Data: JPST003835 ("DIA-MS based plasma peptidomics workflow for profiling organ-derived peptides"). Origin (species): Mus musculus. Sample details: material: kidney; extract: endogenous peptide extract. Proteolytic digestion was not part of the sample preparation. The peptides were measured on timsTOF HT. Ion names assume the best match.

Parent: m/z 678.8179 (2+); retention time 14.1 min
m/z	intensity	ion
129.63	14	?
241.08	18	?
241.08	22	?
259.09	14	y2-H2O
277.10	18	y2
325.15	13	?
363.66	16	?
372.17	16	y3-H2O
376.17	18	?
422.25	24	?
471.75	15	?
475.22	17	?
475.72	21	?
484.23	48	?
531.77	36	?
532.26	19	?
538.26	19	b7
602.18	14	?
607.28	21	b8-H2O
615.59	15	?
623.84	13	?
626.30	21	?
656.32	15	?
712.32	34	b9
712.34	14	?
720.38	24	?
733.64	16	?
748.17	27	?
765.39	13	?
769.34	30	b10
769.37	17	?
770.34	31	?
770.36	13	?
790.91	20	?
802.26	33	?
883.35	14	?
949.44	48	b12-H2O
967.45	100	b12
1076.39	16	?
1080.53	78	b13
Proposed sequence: APPSGGASSGPTIEE - good, 90%
Molecular formula: C56H89N15O24; Theoretical neutral mass: 1355.6205 Da; Mass error: +0.6 ppm; Backbone bonds with an ion: 5 of 14; Protein match: Heat shock cognate 71 kDa protein (Hspa8, P63017); Protein's organism: Mus musculus; Observed mass: 1355.621 Da; Residues whose order the peaks leave open: A1-A7, P11-T12